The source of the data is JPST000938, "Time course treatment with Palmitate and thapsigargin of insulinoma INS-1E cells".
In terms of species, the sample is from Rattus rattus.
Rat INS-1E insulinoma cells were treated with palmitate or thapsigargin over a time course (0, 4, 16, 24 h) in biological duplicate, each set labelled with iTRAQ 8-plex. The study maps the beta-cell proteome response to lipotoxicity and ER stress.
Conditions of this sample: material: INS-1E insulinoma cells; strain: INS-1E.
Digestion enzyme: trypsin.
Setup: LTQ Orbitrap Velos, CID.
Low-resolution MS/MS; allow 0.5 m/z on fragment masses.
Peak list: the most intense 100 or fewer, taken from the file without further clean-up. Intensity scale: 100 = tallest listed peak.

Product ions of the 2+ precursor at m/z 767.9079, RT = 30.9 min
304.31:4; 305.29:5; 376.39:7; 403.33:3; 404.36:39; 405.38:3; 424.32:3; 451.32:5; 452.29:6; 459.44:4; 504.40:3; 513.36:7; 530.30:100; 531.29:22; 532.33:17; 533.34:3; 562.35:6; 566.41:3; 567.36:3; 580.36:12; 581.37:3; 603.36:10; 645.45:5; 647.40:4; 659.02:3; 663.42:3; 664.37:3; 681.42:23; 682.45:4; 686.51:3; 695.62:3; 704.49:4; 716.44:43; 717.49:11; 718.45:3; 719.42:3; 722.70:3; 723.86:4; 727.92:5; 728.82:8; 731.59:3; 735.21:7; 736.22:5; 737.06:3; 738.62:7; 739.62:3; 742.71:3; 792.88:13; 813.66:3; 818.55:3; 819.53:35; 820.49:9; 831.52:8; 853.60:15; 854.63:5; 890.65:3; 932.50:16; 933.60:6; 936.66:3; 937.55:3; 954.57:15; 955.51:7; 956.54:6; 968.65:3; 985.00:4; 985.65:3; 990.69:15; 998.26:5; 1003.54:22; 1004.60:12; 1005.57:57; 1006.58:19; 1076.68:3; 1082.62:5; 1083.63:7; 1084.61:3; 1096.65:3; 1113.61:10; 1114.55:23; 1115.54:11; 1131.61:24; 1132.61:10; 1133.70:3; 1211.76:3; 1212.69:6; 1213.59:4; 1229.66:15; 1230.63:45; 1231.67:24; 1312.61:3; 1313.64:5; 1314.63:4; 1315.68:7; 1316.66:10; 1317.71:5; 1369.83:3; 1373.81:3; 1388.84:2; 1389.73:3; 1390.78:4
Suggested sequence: (itraq8)-VQATDADAGLNR (99%)
Chemical formula: C56[13C]7H107N20[15N]O23 | Bond coverage: 8 of 11 | Protein: FAT atypical cadherin 1 (Fat1, A0A8I6AQL3) | Observed mass: 1533.801 Da | Residues the ladder does not order: G9-R12
Peak assignments: 376.39 [a1] | 404.36 [b1] | 405.38 [b1 M+1] | 459.44 [y4] | 504.40 [a2] | 513.36 [y5-NH3] | 530.30 [y5] | 531.29 [y5 M+1] | 603.36 [b3] | 645.45 [y6] | 686.51 [b4-H2O] | 704.49 [b4] | 716.44 [y7] | 717.49 [y7 M+1] | 819.53 [b5] | 820.49 [b5 M+1] | 831.52 [y8] | 890.65 [b6] | 932.50 [y9] | 933.60 [y9 M+1] | 1003.54 [y10] | 1004.60 [y10 M+1] | 1005.57 [b7] | 1006.58 [b7 M+1] | 1076.68 [b8] | 1113.61 [y11-H2O] | 1114.55 [y11-NH3] | 1115.54 [y11-NH3 M+1] | 1131.61 [y11] | 1132.61 [y11 M+1] | 1229.66 [b10-NH3]